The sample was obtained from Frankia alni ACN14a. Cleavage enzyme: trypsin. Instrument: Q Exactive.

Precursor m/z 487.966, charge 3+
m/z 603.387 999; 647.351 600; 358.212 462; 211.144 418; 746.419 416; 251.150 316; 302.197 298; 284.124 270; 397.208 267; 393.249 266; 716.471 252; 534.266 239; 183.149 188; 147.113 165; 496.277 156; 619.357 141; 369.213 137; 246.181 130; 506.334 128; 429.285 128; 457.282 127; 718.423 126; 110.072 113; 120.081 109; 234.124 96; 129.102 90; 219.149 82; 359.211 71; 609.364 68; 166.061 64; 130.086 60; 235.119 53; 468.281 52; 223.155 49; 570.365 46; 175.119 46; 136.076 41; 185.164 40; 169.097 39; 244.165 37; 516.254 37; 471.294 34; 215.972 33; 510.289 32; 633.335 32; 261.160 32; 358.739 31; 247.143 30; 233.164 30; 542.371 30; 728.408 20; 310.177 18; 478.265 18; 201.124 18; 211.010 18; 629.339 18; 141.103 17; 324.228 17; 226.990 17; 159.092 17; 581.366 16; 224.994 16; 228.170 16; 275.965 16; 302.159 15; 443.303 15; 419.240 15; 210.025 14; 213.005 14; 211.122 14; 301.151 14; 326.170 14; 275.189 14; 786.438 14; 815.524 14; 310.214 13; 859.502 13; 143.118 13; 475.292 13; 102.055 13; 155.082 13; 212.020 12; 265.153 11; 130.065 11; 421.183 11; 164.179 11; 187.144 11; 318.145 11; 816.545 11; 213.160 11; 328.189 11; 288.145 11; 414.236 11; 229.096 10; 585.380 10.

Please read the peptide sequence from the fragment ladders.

The neutral mass calculated from the precursor m/z 487.966 and charge 3+ is 1460.876 Da.

y ions, from the C-terminus, starting at water plus a proton (19.018):
y1 147.113: +128.095 = K
y2 246.181: +99.068 = V
y3 393.249: +147.068 = F
y4 506.334: +113.085 = L/I
y5 603.387: +97.053 = P
y6 716.471: +113.084 = L/I
Between the last y ion and the whole peptide (MH+): 745.41 = unidentified residues

The b ladder begins at 1.007 (a proton) and is read from the N-terminus:
b2 251.150: +250.143 = a gap that could be H + L/I
b4 419.240: +168.090 = a gap that could be A + P
b5 534.266: +115.026 = D
b6 647.351: +113.085 = L/I
b7 746.419: +99.068 = V
b8 859.502: +113.083 = L/I

Together the steps give [gap 250.143][gap 168.090]DLVLPLFVK, with each open stretch written as its mass. L = Leu or Ile.

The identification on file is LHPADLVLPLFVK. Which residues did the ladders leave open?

250.143 Da is LH, whose residues add up to 250.143.
168.090 Da is PA, whose residues add up to 168.090.
The whole peptide comes to 1460.876 Da, against 1460.876 measured.

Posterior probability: 99%
Annotated peaks:
| m/z | ion |
|---|---|
| 110.07 | immonium H |
| 120.08 | immonium F |
| 129.10 | y1-H2O |
| 130.09 | y1-NH3 |
| 141.10 | int PA-CO |
| 147.11 | y1 |
| 169.10 | int PA |
| 183.15 | int LP-CO |
| 185.16 | int LV-CO |
| 211.14 | int LP |
| 213.16 | int LV |
| 219.15 | int FV-CO |
| 223.16 | a2 |
| 228.17 | y2-H2O |
| 233.16 | int LF-CO |
| 235.12 | int HP |
| 246.18 | y2 |
| 247.14 | int FV |
| 251.15 | b2 |
| 261.16 | int LF |
| 284.12 | int PAD |
| 302.20 | y5++ |
| 310.21 | int VLP |
| 324.23 | int LPL |
| 328.19 | int DLV |
| 358.21 | int PLF |
| 358.74 | y6++ |
| 393.25 | y3 |
| 397.21 | int PADL |
| 419.24 | b4 |
| 421.18 | int HPAD |
| 457.28 | int PLFV |
| 471.29 | int LPLF |
| 496.28 | int PADLV |
| 506.33 | y4 |
| 516.25 | b5-H2O |
| 534.27 | b5 |
| 603.39 | y5 |
| 609.36 | int PADLVL |
| 619.36 | a6 |
| 629.34 | b6-H2O |
| 647.35 | b6 |
| 716.47 | y6 |
| 718.42 | a7 |
| 728.41 | b7-H2O |
| 746.42 | b7 |
| 859.50 | b8 |